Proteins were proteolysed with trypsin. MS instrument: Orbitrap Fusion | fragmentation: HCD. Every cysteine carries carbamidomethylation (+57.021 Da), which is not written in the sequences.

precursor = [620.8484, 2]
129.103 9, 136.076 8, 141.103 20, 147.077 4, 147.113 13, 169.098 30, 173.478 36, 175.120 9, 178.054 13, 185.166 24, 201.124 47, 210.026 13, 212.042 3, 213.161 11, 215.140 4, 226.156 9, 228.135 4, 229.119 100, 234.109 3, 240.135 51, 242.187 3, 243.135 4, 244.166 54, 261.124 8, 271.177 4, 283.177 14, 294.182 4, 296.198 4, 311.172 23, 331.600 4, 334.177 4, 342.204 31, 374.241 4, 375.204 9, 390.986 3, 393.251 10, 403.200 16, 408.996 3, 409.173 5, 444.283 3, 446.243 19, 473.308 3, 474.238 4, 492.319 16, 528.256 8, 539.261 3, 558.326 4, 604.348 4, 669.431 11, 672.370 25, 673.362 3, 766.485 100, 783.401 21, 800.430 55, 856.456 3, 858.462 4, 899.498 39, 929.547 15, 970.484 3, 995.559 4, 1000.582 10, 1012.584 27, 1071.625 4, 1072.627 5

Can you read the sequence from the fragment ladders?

Neutral precursor mass: 1239.682 Da, from m/z 620.8484 at charge 2+.

The y ladder begins at 19.018 (water plus a proton) and is read from the C-terminus:
y1 147.113: +128.095 = K
y2 244.166: +97.053 = P
y4 444.283: +200.117 = tentatively L/I + S, or T + V, order unknown
y5 558.326: +114.043 = N
y6 672.370: +114.044 = N
y7 800.430: +128.060 = Q
y8 899.498: +99.068 = V
y9 1012.584: +113.086 = L/I
The last y ion falls 228.11 short of MH+, which corresponds to tentatively D + L/I, or E + V, or M + P, or N + N, order unknown

Reading from the N-terminal end, the b series starts at a proton (1.007):
b2 229.119: +228.112 = tentatively D + L/I, or E + V, or M + P, order unknown
b3 342.204: +113.085 = L/I

Reading, N- to C-terminus: [gap 228.112]LVQNN[gap 200.117]PK (unresolved stretches are given as masses). L = Leu or Ile.

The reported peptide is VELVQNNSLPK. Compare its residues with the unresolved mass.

Gap 228.112 -> VE (228.111)
Gap 200.117 -> SL (200.116)
Its calculated mass is 1239.682 Da, and the precursor gives 1239.682.

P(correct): 0.99
Matched peaks: 229.119 (b2), 800.430 (y7), 244.166 (y2), 201.124 (a2), 899.498 (y8), 342.204 (b3), 1012.584 (y9), 672.370 (y6), 185.166 (internal LV-CO), 783.401 (y7-NH3), 147.113 (y1), 213.161 (internal LV), 129.103 (y1-H2O), 226.156 (y2-H2O), 558.326 (y5), 243.135 (internal EL), 228.135 (internal VQ), 215.140 (internal EL-CO), 995.559 (y9-NH3), 444.283 (y4)
Apparently also in the isolation window: APAAYPPVVVQK (2+, m/z 620.36): 169.098 (b2), 240.135 (b3), 311.172 (b4), 374.241 (y3), 473.308 (y4), 474.238 (b5), 669.431 (y6), 766.485 (y7), 929.547 (y8), 1000.582 (y9), 1071.625 (y10)